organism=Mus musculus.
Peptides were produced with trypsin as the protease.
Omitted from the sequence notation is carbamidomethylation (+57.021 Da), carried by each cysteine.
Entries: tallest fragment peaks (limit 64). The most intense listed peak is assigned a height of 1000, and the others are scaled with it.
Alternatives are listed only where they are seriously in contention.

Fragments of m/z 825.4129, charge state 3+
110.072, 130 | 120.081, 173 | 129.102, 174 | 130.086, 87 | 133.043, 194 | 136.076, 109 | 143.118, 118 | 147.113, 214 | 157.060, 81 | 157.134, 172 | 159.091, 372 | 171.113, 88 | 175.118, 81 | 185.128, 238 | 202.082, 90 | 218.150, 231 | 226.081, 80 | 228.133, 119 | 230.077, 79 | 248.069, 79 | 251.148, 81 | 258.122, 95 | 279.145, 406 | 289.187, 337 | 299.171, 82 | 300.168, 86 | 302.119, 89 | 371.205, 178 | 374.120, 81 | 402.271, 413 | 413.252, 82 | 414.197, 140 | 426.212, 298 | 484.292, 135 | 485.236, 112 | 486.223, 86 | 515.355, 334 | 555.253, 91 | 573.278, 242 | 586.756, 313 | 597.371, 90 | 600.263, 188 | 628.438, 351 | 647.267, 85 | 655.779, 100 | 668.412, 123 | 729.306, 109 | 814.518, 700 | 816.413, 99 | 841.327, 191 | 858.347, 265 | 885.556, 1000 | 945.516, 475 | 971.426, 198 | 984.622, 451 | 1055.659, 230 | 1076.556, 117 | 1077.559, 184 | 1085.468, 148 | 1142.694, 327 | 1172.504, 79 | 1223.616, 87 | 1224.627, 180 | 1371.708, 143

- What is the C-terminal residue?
  Lysine (K).

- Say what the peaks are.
  147.113: y1
218.150: y2
289.187: y3
402.271: y4
515.355: y5
628.438: y6
814.518: y7
885.556: y8
984.622: y9
1055.659: y10
1142.694: y11
185.128: b2
299.171: b3
414.197: b4
485.236: b5
600.263: b6
729.306: b7
858.347: b8
971.426: b9
1085.468: b10
1172.504: b11
129.102: y1-H2O
130.086: y1-NH3
841.327: b8-NH3
157.134: a2
143.118: int(AV-CO)
171.113: int(AV)
202.082: int(NS)
228.133: int(LN)
230.077: int(ND)
248.069: int(SC)
258.122: int(AW)
300.168: int(WL)
371.205: int(AWL)
374.120: int(DEE)
413.252: int(WLI)
484.292: int(AWLI)
486.223: int(EELN)
133.043: imm(C(cam))
159.091: imm(W)

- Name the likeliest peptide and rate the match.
  1) LANDADEELNSCSAVAWLILAAK: 0.99

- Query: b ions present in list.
  b2, b3, b4, b5, b6, b7, b8, b9, b10 and b11.

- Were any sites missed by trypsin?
  None present.

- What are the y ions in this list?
  y1, y2, y3, y4, y5, y6, y7, y8, y9, y10 and y11.